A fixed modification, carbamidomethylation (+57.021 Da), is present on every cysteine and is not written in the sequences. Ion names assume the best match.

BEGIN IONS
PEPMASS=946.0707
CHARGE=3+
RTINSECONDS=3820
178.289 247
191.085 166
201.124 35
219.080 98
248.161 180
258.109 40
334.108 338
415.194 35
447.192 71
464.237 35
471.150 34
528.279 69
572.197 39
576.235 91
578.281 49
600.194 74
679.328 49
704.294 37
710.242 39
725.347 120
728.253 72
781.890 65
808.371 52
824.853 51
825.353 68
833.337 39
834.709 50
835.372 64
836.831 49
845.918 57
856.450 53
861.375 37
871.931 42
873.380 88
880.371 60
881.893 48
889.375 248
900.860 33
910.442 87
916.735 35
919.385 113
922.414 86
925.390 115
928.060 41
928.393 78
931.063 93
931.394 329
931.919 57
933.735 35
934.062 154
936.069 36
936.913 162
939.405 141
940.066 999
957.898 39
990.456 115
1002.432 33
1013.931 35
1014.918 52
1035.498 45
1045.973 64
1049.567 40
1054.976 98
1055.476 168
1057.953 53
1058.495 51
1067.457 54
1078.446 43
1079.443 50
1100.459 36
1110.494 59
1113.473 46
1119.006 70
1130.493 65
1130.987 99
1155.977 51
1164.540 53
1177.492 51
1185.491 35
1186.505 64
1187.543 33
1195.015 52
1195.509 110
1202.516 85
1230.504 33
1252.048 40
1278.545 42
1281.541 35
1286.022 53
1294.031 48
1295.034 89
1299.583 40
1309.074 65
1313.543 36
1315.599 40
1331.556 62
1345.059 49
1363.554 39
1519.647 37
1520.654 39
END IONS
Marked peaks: a2+ at 191.085; b2+ at 219.080; y2+ at 248.161; internal QE at 258.109; b3+ at 334.108; internal REE at 415.194; b4+ at 447.192; y4+ at 464.237; internal LREE at 528.279; a5+ at 572.197; y5+ at 578.281; b5+ at 600.194; y6+ at 679.328; b6-H2O+ at 710.242; y12++ at 725.347; b6+ at 728.253; y13++ at 781.890; y7+ at 808.371; b13++ at 836.831; y14++ at 845.918; y21+++ at 873.380; y15++ at 910.442; y8+ at 922.414; precursor-H2O+++ at 940.066; b15++ at 957.898; y16++ at 990.456; b16++ at 1014.918; y9+ at 1035.498; y17-H2O++ at 1045.973; y17++ at 1054.976; y17++ M+1 at 1055.476; b17++ at 1079.443; y18-NH3++ at 1110.494; y18++ at 1119.006; y10+ at 1164.540; y19-H2O++ at 1186.505; y19++ at 1195.509; b20++ at 1230.504; y20++ at 1252.048; b21-H2O++ at 1286.022; b21++ at 1295.034
Putative IDs: {"SMDLEQECEQLREELNETNSETK + an aluminium ion in place of three protons (+23.958 Da) (site open)": "90%"}
Source protein: DNA-directed RNA polymerase subunit beta' (rpoC, P0A8T8) | Protein positions: 191-213

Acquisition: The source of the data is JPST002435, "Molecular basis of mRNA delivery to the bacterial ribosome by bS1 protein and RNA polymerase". Organism(s): Escherichia coli. The proteins were cleaved with trypsin. Peptides were fragmented with HCD and the spectra were recorded on Orbitrap Fusion Lumos.